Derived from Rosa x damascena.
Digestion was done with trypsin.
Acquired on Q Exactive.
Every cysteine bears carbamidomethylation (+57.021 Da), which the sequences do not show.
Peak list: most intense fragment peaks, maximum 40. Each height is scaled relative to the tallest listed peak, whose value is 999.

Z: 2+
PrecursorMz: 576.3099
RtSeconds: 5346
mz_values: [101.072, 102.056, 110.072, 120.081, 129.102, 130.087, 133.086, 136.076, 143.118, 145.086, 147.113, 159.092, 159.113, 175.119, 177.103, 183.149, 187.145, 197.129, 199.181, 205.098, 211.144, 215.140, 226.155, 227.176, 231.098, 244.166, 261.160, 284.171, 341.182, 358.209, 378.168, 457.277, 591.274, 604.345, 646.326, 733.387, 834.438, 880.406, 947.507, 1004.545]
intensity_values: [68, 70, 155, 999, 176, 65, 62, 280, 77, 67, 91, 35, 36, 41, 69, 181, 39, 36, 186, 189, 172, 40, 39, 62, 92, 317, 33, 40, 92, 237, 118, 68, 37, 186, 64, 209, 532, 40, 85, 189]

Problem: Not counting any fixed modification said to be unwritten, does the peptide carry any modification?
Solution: Negative.

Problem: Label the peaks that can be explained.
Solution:
| m/z | ion |
|---|---|
| 147.113 | y1 |
| 244.166 | y2 |
| 358.209 | y3 |
| 457.277 | y4 |
| 604.345 | y5 |
| 733.387 | y6 |
| 834.438 | y7 |
| 1004.545 | y9 |
| 205.098 | b2 |
| 129.102 | y1-H2O |
| 130.087 | y1-NH3 |
| 226.155 | y2-H2O |
| 341.182 | y3-NH3 |
| 177.103 | a2 |
| 187.145 | int IT-CO |
| 197.129 | int IT-H2O |
| 215.140 | int IT |
| 231.098 | int TE |
| 378.168 | int TEF |
| 102.056 | immonium E |
| 120.081 | immonium F |

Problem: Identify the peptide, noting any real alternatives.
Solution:
* FGITEFVNPK | 0.99

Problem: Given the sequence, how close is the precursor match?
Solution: The calculated m/z comes out at 576.3084, for an error of +2.6 ppm.